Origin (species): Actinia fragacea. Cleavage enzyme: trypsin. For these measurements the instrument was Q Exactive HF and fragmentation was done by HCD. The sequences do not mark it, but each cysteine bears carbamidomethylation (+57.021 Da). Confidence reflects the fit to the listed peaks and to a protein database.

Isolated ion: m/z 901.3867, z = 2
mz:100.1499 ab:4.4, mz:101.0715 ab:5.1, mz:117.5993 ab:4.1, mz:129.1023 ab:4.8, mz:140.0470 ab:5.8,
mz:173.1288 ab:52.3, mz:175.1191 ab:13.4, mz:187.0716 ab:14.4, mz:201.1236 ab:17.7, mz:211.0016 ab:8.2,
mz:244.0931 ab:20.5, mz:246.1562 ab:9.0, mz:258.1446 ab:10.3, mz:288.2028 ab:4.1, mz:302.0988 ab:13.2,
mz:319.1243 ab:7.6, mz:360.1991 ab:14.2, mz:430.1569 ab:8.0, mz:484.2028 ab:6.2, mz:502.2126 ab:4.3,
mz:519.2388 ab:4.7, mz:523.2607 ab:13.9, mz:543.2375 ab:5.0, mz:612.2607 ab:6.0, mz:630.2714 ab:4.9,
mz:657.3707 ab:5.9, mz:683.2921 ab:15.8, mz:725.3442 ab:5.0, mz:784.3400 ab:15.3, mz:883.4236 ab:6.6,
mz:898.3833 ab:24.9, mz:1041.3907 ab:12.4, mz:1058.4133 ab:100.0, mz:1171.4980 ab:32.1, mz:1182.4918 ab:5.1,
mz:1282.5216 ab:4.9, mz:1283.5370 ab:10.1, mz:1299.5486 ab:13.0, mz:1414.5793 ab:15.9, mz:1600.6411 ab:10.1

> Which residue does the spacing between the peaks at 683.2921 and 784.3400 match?
The spacing comes out at 101.0479. That corresponds to threonine (T), residue mass 101.0477.

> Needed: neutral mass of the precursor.
1800.759 Da = 2 × (m/z − 1.00728).

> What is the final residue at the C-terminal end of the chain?
R = arginine.

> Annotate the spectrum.
101.0715 imm. Q, 173.1288 a2, 175.1191 y1, 201.1236 b2, 246.1562 y2, 258.1446 b3, 302.0988 GED internal, 360.1991 y3, 430.1569 GEDQ internal, 484.2028 b5-H2O, 502.2126 b5, 523.2607 y4, 612.2607 b6-H2O, 630.2714 b6, 683.2921 y5, 725.3442 b7-H2O, 784.3400 y6, 1041.3907 y8-H2O, 1282.5216 y10-H2O

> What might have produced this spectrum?
SIGEDQICDTCYNAR (confidence 90%)

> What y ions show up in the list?
y1, y2, y3, y4, y5 and y6.

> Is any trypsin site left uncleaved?
Count: 0.

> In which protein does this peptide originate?
Uncharacterized protein LOC116300761 (LOC116300761, A0A6P8IFS6, Actinia tenebrosa), residues 842 to 856.

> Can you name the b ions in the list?
b2, b3, b5 and b6.